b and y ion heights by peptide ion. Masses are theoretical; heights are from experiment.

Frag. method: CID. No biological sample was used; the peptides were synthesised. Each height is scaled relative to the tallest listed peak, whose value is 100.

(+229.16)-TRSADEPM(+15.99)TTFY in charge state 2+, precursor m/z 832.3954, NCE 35
	329.150: 4 = y_2
	445.232: 4 = b_6++
	567.277: 4 = b_8++
	617.800: 8 = b_9++
	645.388: 4 = b_4
	668.324: 33 = b_10++
	741.858: 46 = b_11++
	760.415: 100 = b_5
	775.333: 25 = y_6
	889.458: 46 = b_6
	904.376: 12 = y_7
	1133.546: 4 = b_8

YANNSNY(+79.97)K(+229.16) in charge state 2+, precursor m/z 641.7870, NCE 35
	235.108: 5 = b_2
	349.151: 9 = b_3
	376.276: 41 = y_1
	410.694: 7 = y_4++
	463.194: 17 = b_4
	467.715: 8 = y_5++
	524.737: 88 = y_6++
	550.226: 21 = b_5
	560.255: 19 = y_7++
	619.305: 100 = y_2
	664.269: 6 = b_6
	733.348: 47 = y_3
	820.380: 45 = y_4
	907.298: 9 = b_7
	934.423: 26 = y_5
	1048.466: 5 = y_6

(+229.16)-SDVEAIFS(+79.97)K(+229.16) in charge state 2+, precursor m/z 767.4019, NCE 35
	317.202: 10 = b_1
	376.276: 100 = y_1
	402.217: 8 = y_4++
	432.229: 35 = b_2
	502.257: 5 = y_6++
	531.298: 19 = b_3
	543.274: 10 = y_2
	551.791: 11 = y_7++
	609.304: 18 = y_8++
	660.340: 41 = b_4
	690.343: 15 = y_3
	731.377: 64 = b_5
	803.427: 14 = y_4
	844.461: 18 = b_6
	874.464: 10 = y_5
	991.530: 11 = b_7
	1003.506: 6 = y_6
	1102.575: 12 = y_7
	1158.528: 17 = b_8
	1217.602: 2 = y_8

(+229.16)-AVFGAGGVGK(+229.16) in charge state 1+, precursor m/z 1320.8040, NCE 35
	376.276: 6 = y_1
	400.276: 10 = b_2
	433.297: 20 = y_2
	532.366: 8 = y_3
	547.344: 19 = b_3
	589.387: 17 = y_4
	604.366: 21 = b_4
	646.409: 47 = y_5
	675.403: 33 = b_5
	717.446: 19 = y_6
	732.424: 26 = b_6
	774.467: 59 = y_7
	789.446: 67 = b_7
	888.514: 91 = b_8
	921.536: 100 = y_8
	945.536: 42 = b_9
	1020.604: 69 = y_9

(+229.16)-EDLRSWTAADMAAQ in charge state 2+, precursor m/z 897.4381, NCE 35
	359.213: 3 = b_1
	474.240: 26 = b_2
	559.296: 2 = b_7++
	587.324: 1 = b_3
	594.814: 4 = b_8++
	630.333: 6 = b_9++
	687.846: 100 = b_10++
	743.425: 3 = b_4
	753.366: 24 = b_11++
	788.885: 58 = b_12++
	824.404: 68 = b_13++
	830.457: 1 = b_5
	1016.536: 3 = b_6
	1117.584: 2 = b_7
	1188.621: 3 = b_8
	1259.658: 3 = b_9
	1320.636: 20 = y_12
	1374.685: 5 = b_10
	1435.663: 2 = y_13
	1505.726: 2 = b_11
	1576.763: 2 = b_12
	1647.800: 3 = b_13

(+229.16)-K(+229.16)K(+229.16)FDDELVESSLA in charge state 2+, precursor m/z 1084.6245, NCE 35
	587.428: 4 = b_1
	605.314: 1 = y_6
	725.929: 32 = b_6++
	782.471: 30 = b_7++
	832.005: 62 = b_8++
	847.441: 1 = y_8
	896.527: 100 = b_9++
	940.043: 26 = b_10++
	944.686: 4 = b_2
	962.468: 1 = y_9
	983.559: 43 = b_11++
	1040.101: 53 = b_12++
	1091.754: 1 = b_3
	1206.781: 24 = b_4
	1321.808: 17 = b_5
	1450.851: 3 = b_6
	1563.935: 4 = b_7
	1581.821: 2 = y_12
	1663.003: 4 = b_8
	1792.046: 2 = b_9